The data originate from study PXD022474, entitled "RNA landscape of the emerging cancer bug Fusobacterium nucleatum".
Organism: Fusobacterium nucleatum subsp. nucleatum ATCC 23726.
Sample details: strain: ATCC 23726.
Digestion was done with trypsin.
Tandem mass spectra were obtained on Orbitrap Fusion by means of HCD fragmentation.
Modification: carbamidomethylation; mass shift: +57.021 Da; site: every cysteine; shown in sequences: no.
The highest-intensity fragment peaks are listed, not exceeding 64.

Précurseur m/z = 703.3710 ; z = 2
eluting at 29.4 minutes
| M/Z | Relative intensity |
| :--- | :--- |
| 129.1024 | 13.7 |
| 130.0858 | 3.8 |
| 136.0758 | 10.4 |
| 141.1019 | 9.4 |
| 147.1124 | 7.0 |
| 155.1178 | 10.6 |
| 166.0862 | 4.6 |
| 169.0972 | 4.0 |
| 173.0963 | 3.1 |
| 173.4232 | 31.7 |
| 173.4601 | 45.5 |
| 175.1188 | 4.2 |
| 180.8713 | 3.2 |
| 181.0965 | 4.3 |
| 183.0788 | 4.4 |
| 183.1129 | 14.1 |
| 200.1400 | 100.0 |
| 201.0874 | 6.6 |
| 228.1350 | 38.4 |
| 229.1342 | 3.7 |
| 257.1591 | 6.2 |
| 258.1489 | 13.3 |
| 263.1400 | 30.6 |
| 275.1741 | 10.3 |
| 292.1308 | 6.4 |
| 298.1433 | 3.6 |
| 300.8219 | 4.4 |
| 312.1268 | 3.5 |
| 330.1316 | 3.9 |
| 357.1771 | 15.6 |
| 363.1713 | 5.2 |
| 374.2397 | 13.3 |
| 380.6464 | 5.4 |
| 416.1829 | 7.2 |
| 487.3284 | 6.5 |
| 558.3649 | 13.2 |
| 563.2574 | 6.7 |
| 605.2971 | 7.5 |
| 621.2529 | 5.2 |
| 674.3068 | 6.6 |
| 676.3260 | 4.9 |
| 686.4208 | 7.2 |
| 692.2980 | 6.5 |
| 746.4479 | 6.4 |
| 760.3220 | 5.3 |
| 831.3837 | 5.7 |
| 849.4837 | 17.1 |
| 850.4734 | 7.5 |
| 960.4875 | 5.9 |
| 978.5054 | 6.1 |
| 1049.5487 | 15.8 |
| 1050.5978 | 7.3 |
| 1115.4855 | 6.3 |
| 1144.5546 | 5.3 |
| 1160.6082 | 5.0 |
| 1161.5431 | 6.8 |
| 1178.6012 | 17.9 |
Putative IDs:
- NIEAEYQALVQK, 99%
Modifications: none; Formula: C62H100N16O21; Mass error: +1.8 ppm; Bonds covered: 9 of 11; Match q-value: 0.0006; Order not shown by the fragments: N1-I2, A4-E5
Peak assignments: 129.1024: y1-H2O, 130.0858: y1-NH3, 136.0758: Y immonium, 147.1124: y1, 200.1400: a2, 201.0874: EA internal, 228.1350: b2, 257.1591: y2-H2O, 258.1489: y2-NH3, 275.1741: y2, 292.1308: YQ internal, 330.1316: EAE internal, 357.1771: b3, 374.2397: y3, 487.3284: y4, 558.3649: y5, 686.4208: y6, 849.4837: y7, 1049.5487: y9, 1160.6082: y10-H2O, 1178.6012: y10